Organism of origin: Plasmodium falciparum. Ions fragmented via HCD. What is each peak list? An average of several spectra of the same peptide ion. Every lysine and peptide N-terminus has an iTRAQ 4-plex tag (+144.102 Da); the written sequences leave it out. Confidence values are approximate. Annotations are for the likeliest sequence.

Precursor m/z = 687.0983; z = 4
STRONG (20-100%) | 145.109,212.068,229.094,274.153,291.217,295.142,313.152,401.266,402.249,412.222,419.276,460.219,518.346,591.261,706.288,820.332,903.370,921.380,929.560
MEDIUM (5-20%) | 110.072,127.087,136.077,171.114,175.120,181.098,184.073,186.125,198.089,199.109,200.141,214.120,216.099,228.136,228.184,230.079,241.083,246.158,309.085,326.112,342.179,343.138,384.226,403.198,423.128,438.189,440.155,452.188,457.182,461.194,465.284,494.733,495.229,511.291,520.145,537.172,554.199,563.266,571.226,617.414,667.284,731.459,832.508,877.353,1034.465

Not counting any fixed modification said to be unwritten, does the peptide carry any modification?
None to report.

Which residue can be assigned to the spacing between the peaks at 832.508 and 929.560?
The spacing of 97.052 matches proline (P), whose residue mass is 97.053.

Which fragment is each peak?
y1	291.217
y3	518.346
y2-NH3	402.249
y2	419.276
b5	706.288
y7	929.560
b6	820.332
internal NN	229.094
internal PTN	313.152
internal VPTN	412.222
b3	460.219
b7-H2O	903.370
b4	591.261
y2-H2O	401.266
b7	921.380
cleaved tag	145.109
b1	274.153
internal PTN-H2O	295.142
b2	403.198
internal NNN	343.138
y5	731.459
y4	617.414
internal PT-CO	171.114
a4	563.266
internal PT-H2O	181.098
internal PT	199.109
internal IN	228.136
internal NT	216.099
internal NV-CO	186.125
y7++	465.284
internal PTNVV	511.291
a1	246.158
internal NNNN	457.182
b8	1034.465
y6	832.508
internal IN-CO	200.141
internal DN	230.079
internal INN	342.179
internal NV	214.120
internal NT-H2O	198.089

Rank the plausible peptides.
{"EEGMDNTINNNNNIVPTNVVQK": 0.99}